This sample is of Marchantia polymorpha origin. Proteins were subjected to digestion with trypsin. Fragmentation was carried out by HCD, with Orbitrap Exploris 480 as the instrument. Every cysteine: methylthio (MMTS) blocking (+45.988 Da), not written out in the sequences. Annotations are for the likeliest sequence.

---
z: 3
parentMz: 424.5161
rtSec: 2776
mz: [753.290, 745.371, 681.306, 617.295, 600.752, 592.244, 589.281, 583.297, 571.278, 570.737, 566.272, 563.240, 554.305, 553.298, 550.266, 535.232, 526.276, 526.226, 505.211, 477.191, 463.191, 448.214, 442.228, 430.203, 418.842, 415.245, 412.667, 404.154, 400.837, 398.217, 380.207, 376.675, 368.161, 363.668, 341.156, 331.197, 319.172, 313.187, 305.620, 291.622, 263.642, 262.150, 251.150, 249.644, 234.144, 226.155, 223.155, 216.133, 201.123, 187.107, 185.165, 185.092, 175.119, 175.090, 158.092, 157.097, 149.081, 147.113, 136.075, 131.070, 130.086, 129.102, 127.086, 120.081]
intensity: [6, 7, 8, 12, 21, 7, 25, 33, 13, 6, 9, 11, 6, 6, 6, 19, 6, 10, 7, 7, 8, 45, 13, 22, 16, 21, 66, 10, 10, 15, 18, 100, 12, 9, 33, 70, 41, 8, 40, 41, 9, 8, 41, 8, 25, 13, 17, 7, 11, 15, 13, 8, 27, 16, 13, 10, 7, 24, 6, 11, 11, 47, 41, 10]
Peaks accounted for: 175.119 -> y1, 262.150 -> y2, 319.172 -> y3, 448.214 -> y4, 535.232 -> y9^2+, 600.752 -> y10^2+, 400.837 -> y10^3+, 158.092 -> y1-NH3, 430.203 -> y4-H2O, 526.226 -> y9-H2O^2+, 592.244 -> y10-NH3^2+, 175.090 -> a2, 418.842 -> precursor-NH3^3+
Putative peptide: AMLQQVDEGSR with a calcium ion in place of two protons (+37.947 Da); the site is not settled
Conf.: very likely, 90%
Organism: Marchantia polymorpha